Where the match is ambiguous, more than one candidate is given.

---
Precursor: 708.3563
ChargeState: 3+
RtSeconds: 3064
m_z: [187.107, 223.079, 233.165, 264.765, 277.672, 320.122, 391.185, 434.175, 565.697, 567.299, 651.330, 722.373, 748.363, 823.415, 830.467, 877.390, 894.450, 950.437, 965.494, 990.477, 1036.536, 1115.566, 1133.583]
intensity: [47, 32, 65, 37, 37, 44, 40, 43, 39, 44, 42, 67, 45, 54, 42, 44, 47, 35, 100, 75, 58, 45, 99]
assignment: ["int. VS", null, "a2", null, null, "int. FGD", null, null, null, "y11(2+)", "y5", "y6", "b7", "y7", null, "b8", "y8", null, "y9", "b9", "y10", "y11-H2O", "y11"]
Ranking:
* LFGDVSEELPAAATADELFK	90%
Mods: none
Chemical formula: C96H147N21O33
Theoretical neutral mass: 2122.0470 Da
Matched intensity: 74%
Bonds covered: 9 of 19
Protein's organism: Chlorobaculum tepidum
Measured neutral mass: 2122.047 Da
Residues whose order the peaks leave open: L1-E7, D16-K20

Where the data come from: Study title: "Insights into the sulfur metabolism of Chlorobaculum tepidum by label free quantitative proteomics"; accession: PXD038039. Sample: Chlorobaculum tepidum TLS. Recorded for this sample: material: extracellular sulfur globules; time: 40 hours post incubation. Cleavage enzyme: trypsin. Precursors were fragmented using HCD.